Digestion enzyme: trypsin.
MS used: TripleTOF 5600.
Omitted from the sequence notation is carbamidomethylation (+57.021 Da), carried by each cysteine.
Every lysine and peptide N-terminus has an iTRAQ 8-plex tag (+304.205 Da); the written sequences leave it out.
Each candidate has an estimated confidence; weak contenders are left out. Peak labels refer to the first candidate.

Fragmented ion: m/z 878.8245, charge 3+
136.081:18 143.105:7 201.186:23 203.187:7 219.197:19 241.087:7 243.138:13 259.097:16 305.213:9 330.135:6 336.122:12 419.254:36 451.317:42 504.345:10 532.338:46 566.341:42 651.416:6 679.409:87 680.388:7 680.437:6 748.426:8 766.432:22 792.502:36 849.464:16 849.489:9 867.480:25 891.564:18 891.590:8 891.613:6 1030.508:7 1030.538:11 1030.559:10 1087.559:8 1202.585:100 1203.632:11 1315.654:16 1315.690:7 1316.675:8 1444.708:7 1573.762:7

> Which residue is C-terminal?
Lysine, K.

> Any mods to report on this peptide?
No, there is none to report.

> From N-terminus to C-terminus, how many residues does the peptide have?
Peptide length = 18 residues.

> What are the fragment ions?
1202.585 b_8; 679.409 b_3; 532.338 b_2; 451.317 y_1; 566.341 y_2; 419.254 b_1; 792.502 y_4; 867.480 b_5; 766.432 b_4; 1030.559 b_6; 504.345 a_2; 305.213 cleaved tag; 849.489 b_5-H2O; 748.426 b_4-H2O; 1087.559 b_7; 891.590 y_5; 1444.708 b_10; 1573.762 b_11; 1315.690 b_9; 651.416 a_3

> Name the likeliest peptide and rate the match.
NLFSTYGDLEEAVVILDK
Certainty: secure, 99%

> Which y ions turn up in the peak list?
y1, y2, y4 and y5.

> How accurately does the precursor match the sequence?
Compared with the calculated m/z (878.8211), the error amounts to +3.9 ppm.

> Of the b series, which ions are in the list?
b1, b2, b3, b4, b5, b6, b7, b8, b9, b10 and b11.